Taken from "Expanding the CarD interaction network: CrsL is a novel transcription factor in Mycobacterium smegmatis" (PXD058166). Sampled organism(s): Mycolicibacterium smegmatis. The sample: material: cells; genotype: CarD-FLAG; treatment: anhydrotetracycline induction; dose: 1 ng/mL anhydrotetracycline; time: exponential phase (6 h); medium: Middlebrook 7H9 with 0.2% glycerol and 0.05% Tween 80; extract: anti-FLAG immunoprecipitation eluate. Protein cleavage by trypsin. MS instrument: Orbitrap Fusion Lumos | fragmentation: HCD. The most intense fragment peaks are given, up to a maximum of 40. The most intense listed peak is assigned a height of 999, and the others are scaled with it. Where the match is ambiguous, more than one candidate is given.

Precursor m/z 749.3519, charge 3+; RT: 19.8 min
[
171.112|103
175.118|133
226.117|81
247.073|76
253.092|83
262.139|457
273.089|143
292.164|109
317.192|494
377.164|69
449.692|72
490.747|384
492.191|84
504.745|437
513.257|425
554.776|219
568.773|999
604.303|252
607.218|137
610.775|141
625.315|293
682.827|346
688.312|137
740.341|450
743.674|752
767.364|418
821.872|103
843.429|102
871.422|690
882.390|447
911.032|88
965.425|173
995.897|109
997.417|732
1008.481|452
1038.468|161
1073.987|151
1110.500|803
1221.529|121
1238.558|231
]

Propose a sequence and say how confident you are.
VAAERESQHQLDDYTADAAR (very strong)

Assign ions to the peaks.
171.11 -> b2; 175.12 -> y1; 317.19 -> y3; 504.75 -> b9²⁺; 568.77 -> b10²⁺; 604.30 -> y6; 610.78 -> y11-H2O²⁺; 625.32 -> b11²⁺; 682.83 -> b12²⁺; 688.31 -> y12²⁺; 740.34 -> b13²⁺; 743.67 -> prec-NH3³⁺; 767.36 -> y7; 821.87 -> b14²⁺; 843.43 -> a8; 871.42 -> b8; 882.39 -> y8; 965.43 -> b17²⁺; 997.42 -> y9; 1008.48 -> b9; 1038.47 -> y18²⁺; 1073.99 -> y19²⁺; 1110.50 -> y10; 1221.53 -> y11-NH3; 1238.56 -> y11

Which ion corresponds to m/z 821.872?
The peak at m/z 821.872 belongs to b14²⁺, i.e. the first 14 residues (VAAERESQHQLDDY), charge 2+.